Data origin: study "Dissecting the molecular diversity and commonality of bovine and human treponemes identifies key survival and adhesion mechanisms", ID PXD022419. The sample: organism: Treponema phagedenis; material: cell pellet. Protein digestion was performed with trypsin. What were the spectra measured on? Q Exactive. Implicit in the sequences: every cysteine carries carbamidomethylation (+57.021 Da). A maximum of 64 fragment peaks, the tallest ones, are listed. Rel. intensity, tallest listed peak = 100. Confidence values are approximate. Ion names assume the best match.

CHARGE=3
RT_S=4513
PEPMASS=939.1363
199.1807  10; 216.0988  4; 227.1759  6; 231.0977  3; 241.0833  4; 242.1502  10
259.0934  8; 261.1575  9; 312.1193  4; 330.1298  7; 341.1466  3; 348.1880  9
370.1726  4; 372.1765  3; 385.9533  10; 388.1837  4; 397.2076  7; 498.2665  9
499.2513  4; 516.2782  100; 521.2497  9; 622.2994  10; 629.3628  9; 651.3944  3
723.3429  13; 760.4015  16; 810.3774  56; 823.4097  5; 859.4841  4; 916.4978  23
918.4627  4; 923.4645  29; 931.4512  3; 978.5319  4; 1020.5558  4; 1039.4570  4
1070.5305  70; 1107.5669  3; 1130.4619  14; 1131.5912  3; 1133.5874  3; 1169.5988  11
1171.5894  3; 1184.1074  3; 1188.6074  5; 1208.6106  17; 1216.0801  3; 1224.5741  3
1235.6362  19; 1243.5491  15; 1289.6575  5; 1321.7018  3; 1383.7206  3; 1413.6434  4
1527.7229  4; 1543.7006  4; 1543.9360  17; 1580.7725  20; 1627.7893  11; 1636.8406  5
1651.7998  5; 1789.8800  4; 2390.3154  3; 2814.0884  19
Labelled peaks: y2 +NK 261.16; y3 +S 348.19; y5 +PA 516.28; y6 +I 629.36; y7 +M 760.40; y8 +V 859.48; y9 +G 916.50; y11 +SQ 1131.59; y12 +G 1188.61; y13 +T 1289.66; b2 +II 227.18; b9 1130.46; b10 +I 1243.55; b12 +IG 1413.64; b14 +LT 1627.79; y5-18 498.27; y5-17 499.25; y12-17 1171.59; a2 199.18; int. SQ 216.10; int. PASN 370.17
Shortlist:
  IIGFYDTCCIIGLTGSQGVMIPASNK (prob. 99%)
PTMs: only the fixed ones | Chemical formula: C123H199N31O38S3 | Calculated monoisotopic mass: 2814.3754 Da | Mass error: +4.1 ppm | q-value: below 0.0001 | Residues the ladder does not order: G3-C9, I11-G12, S16-Q17, P22-A23, N25-K26
Apparently also in the isolation window: EEAIEEIVLHAPENAVFISTTGMASR/3 at m/z 938.81, with b2 259.09; b3 330.13; y5 521.25; y6 622.30; y7 723.34; y8 810.38; y9 923.46; y10 1070.53; y11 1169.60; y15 1580.77